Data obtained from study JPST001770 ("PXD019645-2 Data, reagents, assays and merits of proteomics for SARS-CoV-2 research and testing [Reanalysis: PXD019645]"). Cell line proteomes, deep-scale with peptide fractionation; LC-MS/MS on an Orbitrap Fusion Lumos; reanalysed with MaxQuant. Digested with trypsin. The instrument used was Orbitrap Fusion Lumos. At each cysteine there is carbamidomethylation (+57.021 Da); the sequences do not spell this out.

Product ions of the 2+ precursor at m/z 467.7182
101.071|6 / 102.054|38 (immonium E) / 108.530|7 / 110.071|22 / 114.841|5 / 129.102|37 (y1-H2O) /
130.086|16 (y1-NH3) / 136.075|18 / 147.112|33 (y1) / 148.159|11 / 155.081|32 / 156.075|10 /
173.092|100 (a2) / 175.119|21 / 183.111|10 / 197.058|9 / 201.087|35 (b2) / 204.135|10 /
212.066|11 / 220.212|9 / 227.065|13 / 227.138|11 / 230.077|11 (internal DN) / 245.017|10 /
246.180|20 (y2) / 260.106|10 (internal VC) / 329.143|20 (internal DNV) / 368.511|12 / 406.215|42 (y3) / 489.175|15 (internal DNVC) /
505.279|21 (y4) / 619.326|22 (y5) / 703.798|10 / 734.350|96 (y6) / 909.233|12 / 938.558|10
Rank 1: AEDNVCVK (99%)
Modified residues: only the fixed ones | Chemical formula: C37H63N11O15S | Calculated monoisotopic mass: 933.4226 Da | Share of listed intensity explained: 67% | Bonds covered: 6 of 7 | Observed mass: 933.422 Da